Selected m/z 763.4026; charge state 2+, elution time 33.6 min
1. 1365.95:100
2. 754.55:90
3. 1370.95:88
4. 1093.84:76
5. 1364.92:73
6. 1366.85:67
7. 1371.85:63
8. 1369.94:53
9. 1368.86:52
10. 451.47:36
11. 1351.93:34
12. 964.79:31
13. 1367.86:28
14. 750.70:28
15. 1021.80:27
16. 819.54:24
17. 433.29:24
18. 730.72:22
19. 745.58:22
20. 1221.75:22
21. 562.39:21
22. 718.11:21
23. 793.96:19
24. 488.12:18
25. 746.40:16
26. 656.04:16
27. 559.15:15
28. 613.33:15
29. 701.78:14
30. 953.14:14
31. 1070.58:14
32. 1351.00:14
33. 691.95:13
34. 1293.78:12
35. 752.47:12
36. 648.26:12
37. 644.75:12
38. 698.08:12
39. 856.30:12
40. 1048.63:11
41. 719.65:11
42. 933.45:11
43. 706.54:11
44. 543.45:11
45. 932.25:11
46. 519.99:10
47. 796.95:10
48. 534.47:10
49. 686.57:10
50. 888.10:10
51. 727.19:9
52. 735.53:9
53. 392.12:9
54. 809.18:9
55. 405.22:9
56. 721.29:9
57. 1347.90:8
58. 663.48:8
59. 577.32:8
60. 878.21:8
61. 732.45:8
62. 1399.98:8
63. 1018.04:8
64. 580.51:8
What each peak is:
964.79  y9+
1093.84  y10+ +E
433.29  b1+ +[TMTpro]-Q
562.39  b2+ +E
663.48  b3+ +T
750.70  b4+ +S
1021.80  b7+ +SLA
1351.93  b10+ +C[Carbamidomethyl]GL
819.54  b5-H2O+
1221.75  b9-NH3+
534.47  a2+
754.55  parent-H2O++
Assignment: [TMTpro]-QETSSLAC[Carbamidomethyl]GLR
Reliability: 0.99
Modifications: a TMTpro tag on the N-terminus and carbamidomethylation on C8 | Calculated mass: 1524.7891 Da | Error: +1.0 ppm | Backbone bonds with an ion: 6 of 10 | Protein: Brefeldin A-inhibited guanine nucleotide-exchange protein 1 (ARFGEF1, Q9Y6D6) | Position in protein: 1722-1732 | Observed mass: 1524.791 Da

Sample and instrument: The sample comes from Homo sapiens. HEK293T lysate mixed with EGTA, CaCl2, MgCl2 or both, heated 42-62 °C, soluble fraction collected; reduced, alkylated, SP3 cleanup, LysC/trypsin digestion, TMTpro labelling, fractionation; Orbitrap Eclipse LC-MS/MS. Sample details: strain: HEK293T; material: cell lysate, soluble fraction after heating; treatment: thermal gradient 42-62 °C (PISA). Cleaved with trypsin. Fragmentation: CID; instrument: Orbitrap Eclipse. Expect fragment mass errors of up to 0.5 m/z.